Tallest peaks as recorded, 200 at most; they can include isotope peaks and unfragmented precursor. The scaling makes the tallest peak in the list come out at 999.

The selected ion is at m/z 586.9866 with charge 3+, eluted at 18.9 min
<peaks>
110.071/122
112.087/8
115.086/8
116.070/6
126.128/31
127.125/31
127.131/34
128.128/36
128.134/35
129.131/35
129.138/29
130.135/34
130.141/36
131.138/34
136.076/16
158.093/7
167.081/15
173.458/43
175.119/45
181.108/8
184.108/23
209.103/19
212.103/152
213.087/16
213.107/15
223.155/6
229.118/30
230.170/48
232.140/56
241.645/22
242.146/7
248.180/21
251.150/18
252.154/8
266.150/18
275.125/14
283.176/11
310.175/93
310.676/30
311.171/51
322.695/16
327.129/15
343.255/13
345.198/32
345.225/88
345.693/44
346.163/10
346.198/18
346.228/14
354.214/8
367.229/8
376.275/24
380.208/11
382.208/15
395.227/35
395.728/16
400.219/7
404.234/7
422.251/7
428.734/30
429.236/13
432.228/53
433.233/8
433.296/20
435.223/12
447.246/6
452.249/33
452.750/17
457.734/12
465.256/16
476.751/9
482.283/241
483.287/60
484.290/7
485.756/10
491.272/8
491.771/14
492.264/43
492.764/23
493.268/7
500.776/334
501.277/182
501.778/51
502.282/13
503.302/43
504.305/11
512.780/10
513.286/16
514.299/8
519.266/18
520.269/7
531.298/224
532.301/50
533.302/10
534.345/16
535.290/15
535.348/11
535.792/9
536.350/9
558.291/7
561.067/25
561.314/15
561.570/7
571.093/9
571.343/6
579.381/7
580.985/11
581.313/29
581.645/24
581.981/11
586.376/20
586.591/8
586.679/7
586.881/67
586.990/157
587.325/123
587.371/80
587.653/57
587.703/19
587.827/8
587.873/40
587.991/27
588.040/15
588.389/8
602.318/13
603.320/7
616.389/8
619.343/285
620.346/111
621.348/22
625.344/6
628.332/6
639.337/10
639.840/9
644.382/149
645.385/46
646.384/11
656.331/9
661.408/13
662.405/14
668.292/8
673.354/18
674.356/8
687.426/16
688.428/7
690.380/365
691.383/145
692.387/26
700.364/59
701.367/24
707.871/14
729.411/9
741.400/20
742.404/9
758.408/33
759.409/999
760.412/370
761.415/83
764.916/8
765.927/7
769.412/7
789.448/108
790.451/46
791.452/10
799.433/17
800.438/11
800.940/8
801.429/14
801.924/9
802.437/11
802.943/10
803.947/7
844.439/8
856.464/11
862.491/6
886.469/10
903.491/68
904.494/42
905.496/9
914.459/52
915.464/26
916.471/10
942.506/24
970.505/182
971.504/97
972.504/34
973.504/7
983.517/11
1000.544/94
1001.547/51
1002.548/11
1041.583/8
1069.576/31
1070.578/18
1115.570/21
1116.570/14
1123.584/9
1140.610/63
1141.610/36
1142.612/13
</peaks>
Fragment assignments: imm. H at 110.071, imm. R-NH3 at 112.087, tag reporter at 126.128, tag reporter at 127.125, tag reporter at 127.131, tag reporter at 128.128, tag reporter at 128.134, tag reporter at 129.131, tag reporter at 129.138, tag reporter at 130.135, tag reporter at 130.141, tag reporter at 131.138, y1-NH3 at 158.093, y1 at 175.119, AH-CO internal at 181.108, PN-CO internal at 184.108, AH internal at 209.103, PN internal at 212.103, DP internal at 213.087, PN internal M+1 at 213.107, HL-CO internal at 223.155, LD internal at 229.118, cleaved tag at 230.170, y2 at 232.140, y4^2+ at 241.645, y4^2+ M+1 at 242.146, HL internal at 251.150, HH internal at 275.125, y5^2+ at 310.175, y5^2+ M+1 at 310.676, PNV internal at 311.171, DPN internal at 327.129, b1 at 345.198, y3 at 345.225, y6^2+ at 345.693, AHH internal at 346.163, y6^2+ M+1 at 346.198, PNVA internal at 382.208, y7^2+ at 395.227, y7^2+ M+1 at 395.728, a2 at 404.234, b2 at 432.228, b2 M+1 at 433.233, y8^2+ at 452.249, y8^2+ M+1 at 452.750, y4-NH3 at 465.256, y4 at 482.283, y4 M+1 at 483.287, y4 M+2 at 484.290, y9-NH3^2+ at 492.264, y9-NH3^2+ M+1 at 492.764, y9-NH3^2+ M+2 at 493.268, y9^2+ at 500.776, y9^2+ M+1 at 501.277, y9^2+ M+2 at 501.778, y9^2+ M+3 at 502.282, a3 at 503.302, a3 M+1 at 504.305, b3-H2O at 513.286, PNVAH internal at 519.266, PNVAH internal M+1 at 520.269, b3 at 531.298, b3 M+1 at 532.301, b3 M+2 at 533.302, y10^2+ at 558.291, p-H2O^3+ at 580.985, p-NH3^3+ at 581.313, p-NH3^3+ M+1 at 581.645, p-NH3^3+ M+2 at 581.981, p^3+ at 586.990, p^3+ M+1 at 587.325, y5-NH3 at 602.318, y5-NH3 M+1 at 603.320, a4 at 616.389, y5 at 619.343, y5 M+1 at 620.346, y5 M+2 at 621.348, b10^2+ at 639.337, b10^2+ M+1 at 639.840, b4 at 644.382, b4 M+1 at 645.385, b4 M+2 at 646.384, PNVAHH internal at 656.331, y6-NH3 at 673.354, y6-NH3 M+1 at 674.356, y6 at 690.380, y6 M+1 at 691.383, y6 M+2 at 692.387, b11^2+ at 707.871, b5-H2O at 741.400, b5-H2O M+1 at 742.404, b5 at 759.409, b5 M+1 at 760.412, b5 M+2 at 761.415, y7 at 789.448, y7 M+1 at 790.451, y7 M+2 at 791.452, b6 at 856.464, y8-NH3 at 886.469, y8 at 903.491, y8 M+1 at 904.494, y8 M+2 at 905.496, a7 at 942.506, b7 at 970.505, b7 M+1 at 971.504, b7 M+2 at 972.504, b7 M+3 at 973.504, y9-NH3 at 983.517, y9 at 1000.544, y9 M+1 at 1001.547, y9 M+2 at 1002.548, a8 at 1041.583, b8 at 1069.576, b8 M+1 at 1070.578, y10 at 1115.570, y10 M+1 at 1116.570, b9-NH3 at 1123.584, b9 at 1140.610, b9 M+1 at 1141.610, b9 M+2 at 1142.612
Assignment: [+229.1629]-DSVLDPNVAHHLGR
Confidence: confident
Modifications: a TMT 6/10/11-plex tag on the N-terminus
Monoisotopic mass: 1757.9376 Da
Mass error: +0.2 ppm
Share of listed intensity explained: 84%
Bond coverage: 13 of 13
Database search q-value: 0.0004
From protein: Tektin-like protein 1 (TEKTL1, Q8IYK2)
Protein positions: 51-64
Organism: Homo sapiens
Precursor neutral mass: 1757.938 Da

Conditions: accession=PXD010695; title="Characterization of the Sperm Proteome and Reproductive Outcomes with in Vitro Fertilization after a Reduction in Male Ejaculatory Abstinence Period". Source organism: Homo sapiens. Sample conditions: material: sperm from semen; clinical group: normal. Digestion: trypsin. Mass spectrometer Orbitrap Fusion, fragmentation HCD.